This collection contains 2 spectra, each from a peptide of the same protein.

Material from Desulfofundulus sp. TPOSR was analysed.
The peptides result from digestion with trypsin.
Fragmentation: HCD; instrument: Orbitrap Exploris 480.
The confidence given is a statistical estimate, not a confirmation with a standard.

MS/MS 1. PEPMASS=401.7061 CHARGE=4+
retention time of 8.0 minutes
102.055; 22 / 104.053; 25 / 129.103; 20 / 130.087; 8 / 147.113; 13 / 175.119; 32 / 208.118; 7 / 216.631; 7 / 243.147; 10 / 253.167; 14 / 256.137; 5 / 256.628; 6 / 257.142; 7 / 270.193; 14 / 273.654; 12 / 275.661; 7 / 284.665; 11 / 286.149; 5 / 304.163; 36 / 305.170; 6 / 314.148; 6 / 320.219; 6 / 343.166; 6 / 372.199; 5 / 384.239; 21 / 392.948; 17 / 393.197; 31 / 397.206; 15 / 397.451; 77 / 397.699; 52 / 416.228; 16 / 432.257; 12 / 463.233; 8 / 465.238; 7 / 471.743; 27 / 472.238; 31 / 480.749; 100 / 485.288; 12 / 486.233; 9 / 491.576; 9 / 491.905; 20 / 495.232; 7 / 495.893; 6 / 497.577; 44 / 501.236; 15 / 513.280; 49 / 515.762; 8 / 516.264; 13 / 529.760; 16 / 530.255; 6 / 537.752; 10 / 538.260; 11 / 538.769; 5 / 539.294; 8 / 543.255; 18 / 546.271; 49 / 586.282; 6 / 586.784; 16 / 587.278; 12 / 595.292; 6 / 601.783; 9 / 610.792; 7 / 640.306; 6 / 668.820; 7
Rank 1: LRNEMERENKER [firm, 99%]
Marked peaks: {"102.055": "immonium E", "104.053": "immonium M", "175.119": "y1", "208.118": "y3-NH3^2+", "216.631": "y3^2+", "243.147": "internal-NK", "253.167": "b2-NH3", "257.142": "b4^2+", "270.193": "b2", "273.654": "y4^2+", "286.149": "y2-H2O", "304.163": "y2", "314.148": "b5-NH3^2+", "384.239": "b3", "397.206": "prec-H2O^4+", "397.451": "prec-NH3^4+", "397.699": "prec-NH3^4+ 13C", "416.228": "y6^2+", "432.257": "y3", "465.238": "b7^2+", "471.743": "y7-H2O^2+", "472.238": "y7-NH3^2+", "480.749": "y7^2+", "485.288": "a4", "497.577": "y11^3+", "501.236": "internal-ENKE", "513.280": "b4", "529.760": "b8^2+", "537.752": "y8-NH3^2+", "546.271": "y8^2+", "586.784": "b9^2+", "601.783": "y9-H2O^2+", "610.792": "y9^2+"}

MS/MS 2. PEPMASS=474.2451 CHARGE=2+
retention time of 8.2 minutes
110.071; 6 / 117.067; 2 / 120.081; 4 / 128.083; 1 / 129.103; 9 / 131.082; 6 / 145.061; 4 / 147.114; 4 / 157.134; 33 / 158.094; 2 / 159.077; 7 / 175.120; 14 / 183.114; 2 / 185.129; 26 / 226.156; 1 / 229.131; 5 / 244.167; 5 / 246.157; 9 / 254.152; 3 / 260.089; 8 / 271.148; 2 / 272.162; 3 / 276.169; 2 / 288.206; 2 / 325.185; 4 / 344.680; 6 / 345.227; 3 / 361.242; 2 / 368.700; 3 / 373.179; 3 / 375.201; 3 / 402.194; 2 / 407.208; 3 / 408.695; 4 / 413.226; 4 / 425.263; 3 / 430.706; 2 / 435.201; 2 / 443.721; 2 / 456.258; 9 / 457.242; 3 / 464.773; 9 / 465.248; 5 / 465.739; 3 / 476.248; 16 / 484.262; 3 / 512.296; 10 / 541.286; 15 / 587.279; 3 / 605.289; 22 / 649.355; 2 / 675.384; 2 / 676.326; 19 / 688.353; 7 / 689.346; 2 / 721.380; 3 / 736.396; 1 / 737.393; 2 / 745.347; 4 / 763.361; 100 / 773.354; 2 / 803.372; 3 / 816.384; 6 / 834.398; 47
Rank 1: LASAETEAR [firm, 99%]
Marked peaks: {"131.082": "internal-AS-CO", "157.134": "a2", "158.094": "y1-NH3", "159.077": "internal-AS", "175.120": "y1", "185.129": "b2", "229.131": "y2-NH3", "244.167": "a3", "246.157": "y2", "254.152": "b3-H2O", "272.162": "b3", "325.185": "b4-H2O", "373.179": "y7-H2O^2+", "375.201": "y3", "408.695": "y8-H2O^2+", "476.248": "y4", "587.279": "y5-H2O", "605.289": "y5", "676.326": "y6", "745.347": "y7-H2O", "763.361": "y7", "816.384": "y8-H2O", "834.398": "y8"}

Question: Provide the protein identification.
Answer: Ribonuclease Y (rny, A0A1M6B8V6, Desulfofundulus thermosubterraneus).

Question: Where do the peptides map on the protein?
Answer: LASAETEAR (32-40), LRNEMERENKER (68-79).

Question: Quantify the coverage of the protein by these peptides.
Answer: Coverage: 21 of 512 residues, 4%.